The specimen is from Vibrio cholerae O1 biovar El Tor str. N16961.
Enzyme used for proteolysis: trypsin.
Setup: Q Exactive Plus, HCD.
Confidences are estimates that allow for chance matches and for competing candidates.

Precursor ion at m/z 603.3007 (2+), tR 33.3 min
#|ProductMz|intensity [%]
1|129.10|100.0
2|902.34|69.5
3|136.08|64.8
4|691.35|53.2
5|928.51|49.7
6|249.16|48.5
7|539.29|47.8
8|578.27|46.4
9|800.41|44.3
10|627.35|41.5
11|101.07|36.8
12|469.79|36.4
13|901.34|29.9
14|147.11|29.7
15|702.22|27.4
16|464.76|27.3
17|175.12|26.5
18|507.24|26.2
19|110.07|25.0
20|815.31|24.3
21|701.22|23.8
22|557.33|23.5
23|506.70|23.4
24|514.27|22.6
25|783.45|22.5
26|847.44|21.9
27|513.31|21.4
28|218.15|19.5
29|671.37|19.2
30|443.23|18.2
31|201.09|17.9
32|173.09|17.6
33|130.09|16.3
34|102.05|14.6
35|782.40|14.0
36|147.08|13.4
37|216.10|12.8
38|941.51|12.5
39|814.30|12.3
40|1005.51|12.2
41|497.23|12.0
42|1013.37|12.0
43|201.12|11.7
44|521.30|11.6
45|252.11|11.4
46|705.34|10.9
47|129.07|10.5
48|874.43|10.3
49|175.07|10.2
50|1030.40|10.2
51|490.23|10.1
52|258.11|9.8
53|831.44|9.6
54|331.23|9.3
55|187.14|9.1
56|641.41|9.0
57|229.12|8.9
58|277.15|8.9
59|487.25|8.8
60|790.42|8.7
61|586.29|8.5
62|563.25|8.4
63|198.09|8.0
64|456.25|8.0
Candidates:
- AEGTGVIAGGAM(+15.99)R (99%)
Elemental formula: C48H84N16O18S
Theoretical neutral mass: 1204.5870 Da
Precursor error: -0.1 ppm
Bonds covered: 7 of 12
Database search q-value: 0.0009
Protein match: Small ribosomal subunit protein uS5 (rpsE, Q9KP01)
Position in protein: 101-113
Cleavage: one end was not made by the enzyme
Order taken from the database: A1-E2, A8-M12
Peaks accounted for: 691.35 [y7], 578.27 [y6], 627.35 [y7-CH4SO], 175.12 [y1], 783.45 [y9-CH4SO], 847.44 [y9], 443.23 [y5-CH4SO], 201.09 [b2], 173.09 [a2], 102.05 [imm. E], 941.51 [y11-CH4SO], 1005.51 [y11], 497.23 [b6-H2O], 258.11 [b3], 790.42 [y8]